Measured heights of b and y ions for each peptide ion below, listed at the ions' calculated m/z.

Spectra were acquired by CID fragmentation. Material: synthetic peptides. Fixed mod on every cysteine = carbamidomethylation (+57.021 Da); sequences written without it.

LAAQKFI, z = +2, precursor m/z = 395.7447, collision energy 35
132.102/7 [y1] 185.128/39 [b2] 256.166/5 [b3] 279.170/5 [y2]
303.684/10 [y5^2] 330.197/5 [b6^2] 339.203/4 [y6^2] 384.224/4 [b4]
407.265/5 [y3] 512.319/4 [b5] 535.324/11 [y4] 606.361/100 [y5]
659.388/23 [b6] 677.398/16 [y6]

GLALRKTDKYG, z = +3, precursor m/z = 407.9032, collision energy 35
171.113/8 [b2] 239.103/2 [y2] 242.150/2 [b3] 292.140/1 [y5^2]
320.219/4 [b6^2] 355.234/1 [b4] 356.187/5 [y6^2] 367.198/3 [y3]
370.742/8 [b7^2] 428.256/1 [b8^2] 434.238/3 [y7^2] 482.225/4 [y4]
490.780/23 [y8^2] 492.303/6 [b9^2] 511.335/1 [b5] 526.298/100 [y9^2]
573.835/5 [b10^2] 583.272/3 [y5] 639.430/2 [b6]

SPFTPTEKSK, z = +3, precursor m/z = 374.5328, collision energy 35
185.092/13 [b2] 332.160/2 [b3] 345.195/100 [y6^2] 362.240/25 [y3]
395.719/14 [y7^2] 433.208/1 [b4] 469.253/68 [y8^2] 491.282/3 [y4]
517.779/20 [y9^2] 689.383/13 [y6]

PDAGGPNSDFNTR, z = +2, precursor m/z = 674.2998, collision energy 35
213.087/15 [b2] 276.167/9 [y2] 284.124/18 [b3] 341.146/13 [b4]
370.172/7 [y6^2] 390.210/15 [y3] 398.167/18 [b5] 427.194/4 [y7^2]
475.720/22 [y8^2] 495.220/9 [b6] 504.231/15 [y9^2] 532.741/7 [y10^2]
537.278/64 [y4] 568.260/42 [y11^2] 609.263/29 [b7] 625.773/16 [y12^2]
652.305/62 [y5] 696.295/16 [b8] 739.337/49 [y6] 811.322/44 [b9]
853.380/22 [y7] 950.433/100 [y8] 958.390/7 [b10] 1007.454/56 [y9]
1064.476/51 [y10] 1072.433/7 [b11] 1135.513/40 [y11] 1173.481/4 [b12]
1250.540/18 [y12]

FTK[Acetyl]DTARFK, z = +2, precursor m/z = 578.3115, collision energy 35
249.123/8 [b2] 267.632/4 [b4^2] 294.181/11 [y2] 318.155/1 [b5^2]
369.201/3 [y6^2] 419.229/11 [b3] 431.725/12 [b7^2] 450.282/17 [y3]
454.253/100 [y7^2] 505.259/80 [b8^2] 521.319/27 [y4] 534.256/41 [b4]
622.367/79 [y5] 635.304/3 [b5] 706.341/6 [b6] 737.394/92 [y6]
862.442/34 [b7] 907.500/63 [y7] 1008.547/7 [y8] 1009.510/34 [b8]

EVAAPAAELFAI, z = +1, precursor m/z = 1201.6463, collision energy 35
592.334/3 [y5] 610.320/4 [b7] 663.371/1 [y6] 739.362/8 [b8]
831.461/34 [y8] 852.446/24 [b9] 902.498/19 [y9] 973.535/7 [y10]
999.515/85 [b10] 1070.552/100 [b11] 1072.604/1 [y11]